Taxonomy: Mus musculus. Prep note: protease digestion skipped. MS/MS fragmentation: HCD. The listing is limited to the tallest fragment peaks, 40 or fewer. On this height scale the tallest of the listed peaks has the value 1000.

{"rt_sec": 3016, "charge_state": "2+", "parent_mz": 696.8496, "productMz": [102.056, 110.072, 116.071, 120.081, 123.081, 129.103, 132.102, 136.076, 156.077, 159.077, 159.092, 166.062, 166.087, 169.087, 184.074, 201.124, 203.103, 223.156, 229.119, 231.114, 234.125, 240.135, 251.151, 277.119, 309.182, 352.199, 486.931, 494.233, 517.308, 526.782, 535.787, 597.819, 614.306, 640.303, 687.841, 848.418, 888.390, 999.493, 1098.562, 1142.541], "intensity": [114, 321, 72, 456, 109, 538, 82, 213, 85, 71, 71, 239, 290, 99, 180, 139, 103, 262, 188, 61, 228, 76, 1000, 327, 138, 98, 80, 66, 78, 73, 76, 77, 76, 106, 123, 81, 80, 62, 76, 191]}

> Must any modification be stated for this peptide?
Nope.

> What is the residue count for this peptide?
It has 12 residues.

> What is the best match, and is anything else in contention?
1) LHTEGDKAFVEF - 99%

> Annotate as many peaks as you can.
166.087 [y1]; 1142.541 [y10]; 640.303 [y11^2]; 251.151 [b2]; 352.199 [b3]; 999.493 [b9]; 1098.562 [b10]; 614.306 [b11^2]; 277.119 [y2-18]; 223.156 [a2]; 687.841 [p-18^2]; 201.124 [VE-28 internal]; 229.119 [VE internal]; 102.056 [Imm-E]; 110.072 [Imm-H]; 120.081 [Imm-F]

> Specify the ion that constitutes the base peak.
The ion b2 accounts for m/z 251.151: the first 2 residues (LH), charge 1+.